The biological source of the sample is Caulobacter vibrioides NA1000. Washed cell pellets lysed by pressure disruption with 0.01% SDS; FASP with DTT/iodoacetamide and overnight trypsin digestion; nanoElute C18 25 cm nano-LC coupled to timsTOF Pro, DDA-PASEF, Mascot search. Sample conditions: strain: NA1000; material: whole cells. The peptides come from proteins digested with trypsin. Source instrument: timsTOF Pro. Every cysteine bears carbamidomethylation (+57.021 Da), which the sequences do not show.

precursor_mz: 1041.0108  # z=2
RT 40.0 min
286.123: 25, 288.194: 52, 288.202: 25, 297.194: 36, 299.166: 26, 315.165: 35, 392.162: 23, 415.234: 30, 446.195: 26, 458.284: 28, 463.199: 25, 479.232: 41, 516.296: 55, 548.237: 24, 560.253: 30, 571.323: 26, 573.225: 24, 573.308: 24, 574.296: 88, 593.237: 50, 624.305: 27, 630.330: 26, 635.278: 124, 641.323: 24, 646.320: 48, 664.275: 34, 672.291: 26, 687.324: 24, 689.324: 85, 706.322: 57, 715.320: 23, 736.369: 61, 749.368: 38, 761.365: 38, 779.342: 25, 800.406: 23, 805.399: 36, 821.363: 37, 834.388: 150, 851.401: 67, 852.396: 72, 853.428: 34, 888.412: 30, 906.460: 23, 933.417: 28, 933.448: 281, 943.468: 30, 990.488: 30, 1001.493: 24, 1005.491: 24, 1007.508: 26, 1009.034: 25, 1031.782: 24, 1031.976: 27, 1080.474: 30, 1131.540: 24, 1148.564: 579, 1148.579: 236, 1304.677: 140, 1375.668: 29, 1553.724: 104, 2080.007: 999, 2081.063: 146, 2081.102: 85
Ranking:
1. MLDFQAAGVPTVDYGNNIR	99%
Monoisotopic mass: 2080.0048 Da
Precursor error: +1.1 ppm
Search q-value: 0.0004
Protein: Urocanate hydratase (hutU, B8H2R9)
Organism: Caulobacter vibrioides
Order not fixed by the main ion series: M1-Q5, P10-T11, I18-R19
Fragment ions:
288.202 → y2
516.296 → y4
573.308 → y5
635.278 → b5
706.322 → b6
736.369 → y6
834.388 → b8
851.401 → y7
933.448 → b9
1131.540 → b11
1148.564 → y10
1304.677 → y12